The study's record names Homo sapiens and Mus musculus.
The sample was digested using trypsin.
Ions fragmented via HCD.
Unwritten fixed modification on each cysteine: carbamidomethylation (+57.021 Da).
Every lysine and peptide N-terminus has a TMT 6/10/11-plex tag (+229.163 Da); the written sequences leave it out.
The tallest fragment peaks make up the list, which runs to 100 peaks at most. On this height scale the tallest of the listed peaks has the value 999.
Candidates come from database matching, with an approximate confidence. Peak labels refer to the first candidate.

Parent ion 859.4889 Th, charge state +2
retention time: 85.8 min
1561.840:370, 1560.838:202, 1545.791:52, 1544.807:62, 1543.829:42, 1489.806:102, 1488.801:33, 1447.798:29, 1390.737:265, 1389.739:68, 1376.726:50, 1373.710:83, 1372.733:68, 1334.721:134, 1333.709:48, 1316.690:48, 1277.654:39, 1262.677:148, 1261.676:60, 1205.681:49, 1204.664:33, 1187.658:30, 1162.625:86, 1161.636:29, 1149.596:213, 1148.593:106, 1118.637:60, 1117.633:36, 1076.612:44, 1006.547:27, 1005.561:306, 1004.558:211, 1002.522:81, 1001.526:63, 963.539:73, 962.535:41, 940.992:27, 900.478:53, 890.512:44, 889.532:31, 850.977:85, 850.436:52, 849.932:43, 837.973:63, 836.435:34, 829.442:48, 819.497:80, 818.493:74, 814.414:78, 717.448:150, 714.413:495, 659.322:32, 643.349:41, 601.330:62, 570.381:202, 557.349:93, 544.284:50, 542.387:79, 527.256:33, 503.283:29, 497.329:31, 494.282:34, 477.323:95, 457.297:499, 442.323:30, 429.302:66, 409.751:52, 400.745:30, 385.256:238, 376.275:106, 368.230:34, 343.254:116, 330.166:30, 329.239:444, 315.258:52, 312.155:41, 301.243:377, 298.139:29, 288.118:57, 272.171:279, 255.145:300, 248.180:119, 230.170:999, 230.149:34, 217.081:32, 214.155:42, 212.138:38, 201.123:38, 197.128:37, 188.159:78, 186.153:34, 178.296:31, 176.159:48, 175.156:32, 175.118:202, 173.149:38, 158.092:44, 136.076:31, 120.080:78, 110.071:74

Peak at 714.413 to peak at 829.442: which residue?
With a residue mass of 115.027, aspartate (D) matches the gap of 115.029.

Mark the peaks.
y1 at 175.118; y2 at 272.171; y3 at 385.256; y5 at 601.330; y6 at 714.413; y7 at 829.442; y8 at 900.478; y9 at 1001.526; y10 at 1148.593; y11 at 1261.676; y12 at 1389.739; b1 at 329.239; b2 at 457.297; b3 at 570.381; b4 at 717.448; b5 at 818.493; b6 at 889.532; b7 at 1004.558; b8 at 1117.633; b9 at 1204.664; b10 at 1333.709; y1-NH3 at 158.092; y2-NH3 at 255.145; y3-NH3 at 368.230; b9-NH3 at 1187.658; b10-NH3 at 1316.690; a1 at 301.243; a2 at 429.302; a3 at 542.387; precursor-NH3²⁺ at 850.977; int LS at 201.123; int SE at 217.081; int TAD at 288.118; int LSE-H2O at 312.155; int LSE at 330.166; F immonium at 120.080; whole tag at 230.170

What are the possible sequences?
* VQIFTADLSEIPR (prob. 99%)

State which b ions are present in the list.
b1, b2, b3, b4, b5, b6, b7, b8, b9 and b10.